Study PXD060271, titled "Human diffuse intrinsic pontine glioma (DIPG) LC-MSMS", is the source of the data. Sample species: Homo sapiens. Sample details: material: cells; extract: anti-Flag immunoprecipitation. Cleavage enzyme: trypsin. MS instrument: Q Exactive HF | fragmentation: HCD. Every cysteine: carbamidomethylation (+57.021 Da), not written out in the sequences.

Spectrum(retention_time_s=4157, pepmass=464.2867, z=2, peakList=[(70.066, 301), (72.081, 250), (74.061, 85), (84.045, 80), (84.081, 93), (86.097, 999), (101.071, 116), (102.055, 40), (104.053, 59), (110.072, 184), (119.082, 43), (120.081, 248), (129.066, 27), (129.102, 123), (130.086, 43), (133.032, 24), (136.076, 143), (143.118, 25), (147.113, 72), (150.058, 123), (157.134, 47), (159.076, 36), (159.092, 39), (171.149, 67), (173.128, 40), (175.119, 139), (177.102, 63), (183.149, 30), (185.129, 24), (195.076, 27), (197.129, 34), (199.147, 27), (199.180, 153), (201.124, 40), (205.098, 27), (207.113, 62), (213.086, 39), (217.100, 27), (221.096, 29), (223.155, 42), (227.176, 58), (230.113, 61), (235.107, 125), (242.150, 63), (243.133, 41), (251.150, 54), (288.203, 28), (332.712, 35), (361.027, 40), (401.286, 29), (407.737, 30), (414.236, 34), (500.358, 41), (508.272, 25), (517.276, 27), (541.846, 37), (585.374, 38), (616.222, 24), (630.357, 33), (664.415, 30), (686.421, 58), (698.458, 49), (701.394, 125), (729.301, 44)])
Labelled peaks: imm(L/I) 86.097 | y1 175.119 | a2 199.180 | b2 227.176 | y2 288.203 | y4 517.276 | y5 630.357 | y6 701.394
Suggested sequence: LLAIDNIR
Confidence in the match: 99%
Modifications: none | Molecular formula: C41H74N12O12 | Calculated monoisotopic mass: 926.5549 Da | Error: +4.2 ppm | Matched intensity: 30% | Bonds covered: 5 of 7 | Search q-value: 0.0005 | Observed mass: 926.559 Da